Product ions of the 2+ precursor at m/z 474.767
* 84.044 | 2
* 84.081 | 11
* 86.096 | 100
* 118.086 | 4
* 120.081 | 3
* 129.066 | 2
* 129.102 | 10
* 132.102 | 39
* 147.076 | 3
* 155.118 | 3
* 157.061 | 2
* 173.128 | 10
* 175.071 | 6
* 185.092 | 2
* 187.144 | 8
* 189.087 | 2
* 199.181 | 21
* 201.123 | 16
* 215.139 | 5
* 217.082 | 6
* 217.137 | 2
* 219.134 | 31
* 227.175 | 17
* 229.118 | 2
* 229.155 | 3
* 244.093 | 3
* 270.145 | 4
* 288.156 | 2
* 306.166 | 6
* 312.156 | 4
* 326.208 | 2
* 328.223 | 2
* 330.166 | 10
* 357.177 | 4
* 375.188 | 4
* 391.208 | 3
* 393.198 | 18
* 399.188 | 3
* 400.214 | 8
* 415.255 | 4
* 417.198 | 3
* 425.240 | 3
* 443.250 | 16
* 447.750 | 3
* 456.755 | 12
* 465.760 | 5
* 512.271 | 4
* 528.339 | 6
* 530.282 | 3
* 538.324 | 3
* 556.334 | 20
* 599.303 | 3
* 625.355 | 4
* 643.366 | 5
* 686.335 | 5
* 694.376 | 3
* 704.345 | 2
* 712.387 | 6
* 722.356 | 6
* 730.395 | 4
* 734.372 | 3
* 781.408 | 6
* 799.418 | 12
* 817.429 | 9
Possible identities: {"ILTDISSSL": "99%"}
PTMs: none; Intensity explained: 78%; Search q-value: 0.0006; Precursor neutral mass: 947.519 Da; Order not shown by the fragments: none
Assignments: 86.096 [Imm-L/I] | 132.102 [y(1)] | 219.134 [y(2)] | 199.181 [a(2)] | 556.334 [b(5)] | 393.198 [y(4)] | 227.175 [b(2)] | 201.123 [y(2)-H2O] | 443.250 [b(4)] | 799.418 [b(8)-H2O] | 330.166 [LTD internal] | 817.429 [b(8)] | 187.144 [LT-CO internal] | 306.166 [y(3)] | 217.082 [TD internal] | 528.339 [a(5)] | 712.387 [b(7)-H2O] | 722.356 [y(7)] | 175.071 [SS internal] | 643.366 [b(6)] | 215.139 [LT internal] | 465.760 [p-H2O^2] | 312.156 [LTD-H2O internal] | 625.355 [b(6)-H2O] | 375.188 [y(4)-H2O] | 730.395 [b(7)] | 415.255 [a(4)] | 425.240 [b(4)-H2O] | 417.198 [TDIS internal] | 538.324 [b(5)-H2O] | 147.076 [SS-CO internal] | 288.156 [y(3)-H2O] | 704.345 [y(7)-H2O] | 229.118 [DI internal] | 157.061 [SS-H2O internal] | 189.087 [TD-CO internal] | 328.223 [b(3)]

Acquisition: This sample is of Homo sapiens origin. No protease digestion was performed before the peptides were measured. Spectra were recorded on Orbitrap Fusion using HCD fragmentation.